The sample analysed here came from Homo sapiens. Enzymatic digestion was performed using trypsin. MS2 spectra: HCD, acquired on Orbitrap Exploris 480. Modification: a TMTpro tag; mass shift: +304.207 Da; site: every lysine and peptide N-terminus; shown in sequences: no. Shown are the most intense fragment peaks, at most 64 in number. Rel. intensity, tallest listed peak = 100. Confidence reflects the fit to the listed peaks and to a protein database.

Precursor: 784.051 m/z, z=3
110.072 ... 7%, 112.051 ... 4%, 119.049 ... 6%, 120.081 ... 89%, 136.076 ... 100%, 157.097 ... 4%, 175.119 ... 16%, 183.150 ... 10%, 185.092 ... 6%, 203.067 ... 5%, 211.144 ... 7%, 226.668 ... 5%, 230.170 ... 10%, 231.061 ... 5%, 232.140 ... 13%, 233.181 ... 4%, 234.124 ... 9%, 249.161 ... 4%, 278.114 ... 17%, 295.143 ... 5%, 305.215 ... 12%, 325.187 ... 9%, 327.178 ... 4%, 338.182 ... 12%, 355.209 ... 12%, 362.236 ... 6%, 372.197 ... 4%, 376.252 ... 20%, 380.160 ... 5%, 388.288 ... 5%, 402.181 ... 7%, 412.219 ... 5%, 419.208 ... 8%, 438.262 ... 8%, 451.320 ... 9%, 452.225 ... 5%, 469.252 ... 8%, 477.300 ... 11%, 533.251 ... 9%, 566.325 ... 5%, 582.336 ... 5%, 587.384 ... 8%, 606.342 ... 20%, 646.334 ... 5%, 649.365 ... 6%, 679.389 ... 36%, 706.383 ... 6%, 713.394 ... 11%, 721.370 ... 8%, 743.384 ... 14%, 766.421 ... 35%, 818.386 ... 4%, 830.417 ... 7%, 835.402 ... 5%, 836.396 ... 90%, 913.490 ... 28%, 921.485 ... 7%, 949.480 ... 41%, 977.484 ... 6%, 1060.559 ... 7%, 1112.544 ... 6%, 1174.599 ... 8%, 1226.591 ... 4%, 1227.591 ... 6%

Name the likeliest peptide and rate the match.
ATEN(+0.98)DIYNFFSPLNPM(+15.99)R
ID confidence: very strong, 99%
Runners-up: none close

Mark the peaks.
175.119 y1 | 419.208 y3 | 533.251 y4 | 646.334 y5 | 743.384 y6 | 372.197 y6++ | 830.417 y7 | 977.484 y8 | 376.252 b1 | 477.300 b2 | 606.342 b3 | 721.370 b4 | 836.396 b5 | 949.480 b6 | 1112.544 b7 | 1226.591 b8 | 355.209 y3-CH4SO | 402.181 y3-NH3 | 469.252 y4-CH4SO | 582.336 y5-CH4SO | 679.389 y6-CH4SO | 766.421 y7-CH4SO | 913.490 y8-CH4SO | 1060.559 y9-CH4SO | 1174.599 y10-CH4SO | 818.386 b5-H2O | 921.485 a6 | 157.097 internal-SP-CO | 183.150 internal-PL-CO | 185.092 internal-SP | 203.067 internal-N(+0.98)D-CO | 211.144 internal-PL | 231.061 internal-N(+0.98)D | 278.114 internal-YN | 295.143 internal-FF | 325.187 internal-PLN | 412.219 internal-SPLN | 120.081 immonium F | 136.076 immonium Y | 305.215 tag ion

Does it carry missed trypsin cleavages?
No site was missed.

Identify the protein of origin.
Heterogeneous nuclear ribonucleoprotein H2 (HNRNPH2, P55795), residues 300 to 316.

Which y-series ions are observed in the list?
y1, y3, y4, y5, y6, y7 and y8.